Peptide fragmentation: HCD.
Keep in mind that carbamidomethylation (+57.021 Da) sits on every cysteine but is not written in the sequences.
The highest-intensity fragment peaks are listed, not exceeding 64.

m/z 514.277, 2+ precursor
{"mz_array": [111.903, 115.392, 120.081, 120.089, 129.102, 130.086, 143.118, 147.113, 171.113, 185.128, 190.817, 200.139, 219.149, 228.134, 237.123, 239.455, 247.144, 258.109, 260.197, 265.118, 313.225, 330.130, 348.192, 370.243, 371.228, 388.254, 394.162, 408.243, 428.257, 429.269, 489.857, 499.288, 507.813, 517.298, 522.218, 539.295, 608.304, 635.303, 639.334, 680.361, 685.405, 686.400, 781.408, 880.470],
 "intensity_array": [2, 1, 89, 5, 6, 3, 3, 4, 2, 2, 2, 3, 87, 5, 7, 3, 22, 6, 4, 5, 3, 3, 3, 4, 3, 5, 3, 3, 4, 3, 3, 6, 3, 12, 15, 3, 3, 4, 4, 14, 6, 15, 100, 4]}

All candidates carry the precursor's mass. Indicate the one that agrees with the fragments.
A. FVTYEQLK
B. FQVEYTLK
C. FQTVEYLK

A, sequence FVTYEQLK. b and y ions matched to peaks: 9 for A, 3 for B and 3 for C.

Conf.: high
Marked peaks:
  120.08 immonium F
  129.10 y1-H2O+
  130.09 y1-NH3+
  147.11 y1+
  219.15 a2+
  237.12 TY-CO internal
  247.14 b2+
  258.11 EQ internal
  260.20 y2+
  265.12 TY internal
  348.19 b3+
  370.24 y3-H2O+
  371.23 y3-NH3+
  388.25 y3+
  394.16 TYE internal
  499.29 y4-H2O+
  517.30 y4+
  522.22 TYEQ internal
  680.36 y5+
  781.41 y6+
  880.47 y7+